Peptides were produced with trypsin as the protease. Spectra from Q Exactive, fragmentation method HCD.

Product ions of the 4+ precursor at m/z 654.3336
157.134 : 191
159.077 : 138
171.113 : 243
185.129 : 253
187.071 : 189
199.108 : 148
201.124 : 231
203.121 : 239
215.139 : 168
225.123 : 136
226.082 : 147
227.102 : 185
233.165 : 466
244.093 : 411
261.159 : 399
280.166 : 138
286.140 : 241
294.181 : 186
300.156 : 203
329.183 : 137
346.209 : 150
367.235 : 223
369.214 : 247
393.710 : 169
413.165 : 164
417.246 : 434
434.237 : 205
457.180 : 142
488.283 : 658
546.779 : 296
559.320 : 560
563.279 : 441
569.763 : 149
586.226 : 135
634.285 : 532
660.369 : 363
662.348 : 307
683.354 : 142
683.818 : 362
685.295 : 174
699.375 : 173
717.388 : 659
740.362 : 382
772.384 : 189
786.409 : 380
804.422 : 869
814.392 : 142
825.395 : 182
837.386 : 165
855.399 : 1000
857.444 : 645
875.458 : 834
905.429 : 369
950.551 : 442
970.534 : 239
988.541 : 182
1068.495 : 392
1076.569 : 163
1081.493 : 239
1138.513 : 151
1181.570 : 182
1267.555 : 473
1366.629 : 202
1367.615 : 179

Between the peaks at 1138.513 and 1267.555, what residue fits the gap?
Observed 129.042, residue mass 129.043, matched to glutamate (E).

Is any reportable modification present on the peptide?
The answer is no.

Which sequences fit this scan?
GLVEHFGDPEGEVLFIASGTAAAQAK - 99%

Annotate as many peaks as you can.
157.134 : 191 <IA-CO internal>
159.077 : 138 <AS internal>
171.113 : 243 <b2>
185.129 : 253 <IA internal>
187.071 : 189 <EG internal>
199.108 : 148 <PE-CO internal>
201.124 : 231 <y2-NH3>
203.121 : 239 <n/a>
215.139 : 168 <n/a>
225.123 : 136 <n/a>
226.082 : 147 <n/a>
227.102 : 185 <PE internal>
233.165 : 466 <LF-CO internal>
244.093 : 411 <n/a>
261.159 : 399 <LF internal>
280.166 : 138 <y6 2+>
286.140 : 241 <GEV internal>
294.181 : 186 <n/a>
300.156 : 203 <n/a>
329.183 : 137 <y3-NH3>
346.209 : 150 <y3>
367.235 : 223 <n/a>
369.214 : 247 <n/a>
393.710 : 169 <y9-H2O 2+>
413.165 : 164 <PEGE internal>
417.246 : 434 <y4>
434.237 : 205 <n/a>
457.180 : 142 <HFGD internal>
488.283 : 658 <y5>
546.779 : 296 <n/a>
559.320 : 560 <y6>
563.279 : 441 <n/a>
569.763 : 149 <b11 2+>
586.226 : 135 <n/a>
634.285 : 532 <b12 2+>
660.369 : 363 <y7>
662.348 : 307 <n/a>
683.354 : 142 <b6>
683.818 : 362 <b13 2+>
685.295 : 174 <n/a>
699.375 : 173 <y8-H2O>
717.388 : 659 <y8>
740.362 : 382 <n/a>
772.384 : 189 <n/a>
786.409 : 380 <y9-H2O>
804.422 : 869 <y9>
814.392 : 142 <n/a>
825.395 : 182 <n/a>
837.386 : 165 <b8-H2O>
855.399 : 1000 <b8>
857.444 : 645 <y10-H2O>
875.458 : 834 <y10>
905.429 : 369 <n/a>
950.551 : 442 <n/a>
970.534 : 239 <y11-H2O>
988.541 : 182 <y11>
1068.495 : 392 <n/a>
1076.569 : 163 <n/a>
1081.493 : 239 <b10>
1138.513 : 151 <b11>
1181.570 : 182 <n/a>
1267.555 : 473 <b12>
1366.629 : 202 <b13>
1367.615 : 179 <n/a>

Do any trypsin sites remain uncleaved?
Zero missed sites.

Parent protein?
Ferredoxin oxidoreductase alpha subunit (forA1, O67254), residues 279 to 304.

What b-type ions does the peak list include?
b2, b6, b8, b10, b11, b12 and b13.

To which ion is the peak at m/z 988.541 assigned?
m/z 988.541 = y11; the last 11 residues (IASGTAAAQAK), charge 1+.